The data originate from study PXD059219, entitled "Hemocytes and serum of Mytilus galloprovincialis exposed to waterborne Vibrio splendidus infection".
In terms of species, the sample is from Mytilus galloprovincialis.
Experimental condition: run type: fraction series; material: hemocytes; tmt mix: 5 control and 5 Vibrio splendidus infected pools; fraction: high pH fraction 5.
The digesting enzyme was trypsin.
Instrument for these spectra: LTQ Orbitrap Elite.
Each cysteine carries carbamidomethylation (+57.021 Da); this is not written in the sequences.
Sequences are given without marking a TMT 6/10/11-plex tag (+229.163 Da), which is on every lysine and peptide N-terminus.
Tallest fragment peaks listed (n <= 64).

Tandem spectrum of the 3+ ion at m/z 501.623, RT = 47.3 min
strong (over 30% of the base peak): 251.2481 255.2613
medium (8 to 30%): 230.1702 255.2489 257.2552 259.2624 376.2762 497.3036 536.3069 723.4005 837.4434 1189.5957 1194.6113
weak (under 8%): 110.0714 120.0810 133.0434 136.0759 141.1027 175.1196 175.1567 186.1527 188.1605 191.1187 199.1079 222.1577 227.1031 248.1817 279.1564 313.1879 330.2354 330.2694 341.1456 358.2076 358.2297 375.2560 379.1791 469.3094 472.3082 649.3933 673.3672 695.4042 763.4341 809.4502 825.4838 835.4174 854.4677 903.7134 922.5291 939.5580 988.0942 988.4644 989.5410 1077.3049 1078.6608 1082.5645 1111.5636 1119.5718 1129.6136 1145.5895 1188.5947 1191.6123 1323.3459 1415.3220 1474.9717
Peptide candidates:
1. QRPENICK (prob. 0.99)
Modifications: only the fixed ones | Molecular formula: C58[13C]8H113N17[15N]2O18S | Monoisotopic mass: 1501.8441 Da | Backbone bonds with an ion: 5 of 7 | Species: Mytilus galloprovincialis | Neutral mass: 1501.847 Da | Stretches of unproven order: R2-E4
Assignments: {"133.0434": "immonium C(cam)", "230.1702": "intact tag", "330.2354": "a1", "341.1456": "int PEN", "358.2297": "b1", "376.2762": "y1", "497.3036": "b2-NH3", "536.3069": "y2", "649.3933": "y3", "723.4005": "b4-NH3", "763.4341": "y4", "837.4434": "b5-NH3", "854.4677": "b5"}